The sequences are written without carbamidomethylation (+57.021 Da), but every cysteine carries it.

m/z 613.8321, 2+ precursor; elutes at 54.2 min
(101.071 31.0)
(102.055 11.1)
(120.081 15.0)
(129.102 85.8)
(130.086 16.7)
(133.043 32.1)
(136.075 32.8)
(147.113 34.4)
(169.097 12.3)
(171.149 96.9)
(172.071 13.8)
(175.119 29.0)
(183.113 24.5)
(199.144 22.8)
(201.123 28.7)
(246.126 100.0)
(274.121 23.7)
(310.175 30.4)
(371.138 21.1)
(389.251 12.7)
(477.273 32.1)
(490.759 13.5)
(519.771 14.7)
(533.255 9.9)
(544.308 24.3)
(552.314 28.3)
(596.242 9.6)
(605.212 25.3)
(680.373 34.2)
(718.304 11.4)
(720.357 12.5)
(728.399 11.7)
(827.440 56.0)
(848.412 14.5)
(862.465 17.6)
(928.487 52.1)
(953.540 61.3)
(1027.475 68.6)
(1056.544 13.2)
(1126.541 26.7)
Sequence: CIPAIQPVSNK
How sure: 0.90
Also possible: none close
Modifications: only the fixed ones
Elemental formula: C53H91N15O16S
Share of listed intensity explained: 36%
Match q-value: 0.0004
Measured neutral mass: 1225.650 Da
Annotation:
  147.11 y1 +K
  544.31 y5
  953.54 y9
  477.27 y9²⁺
  274.12 b2 +CI
  129.10 y1-H2O
  130.09 y1-NH3
  133.04 a1
  246.13 a2
  101.07 Q immonium
Probable co-eluting peptide: GNQTFQYTIR, charge 2, m/z 614.31; its peaks: b2 172.07, y1 175.12, y3 389.25, y4 552.31, y5 680.37, y6 827.44, y7 928.49, y8 1056.54

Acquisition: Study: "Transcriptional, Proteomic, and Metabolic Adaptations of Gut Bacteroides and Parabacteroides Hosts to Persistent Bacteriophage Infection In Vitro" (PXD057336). Digested with trypsin. Fragment spectra were generated by HCD and measured on Orbitrap Exploris 480.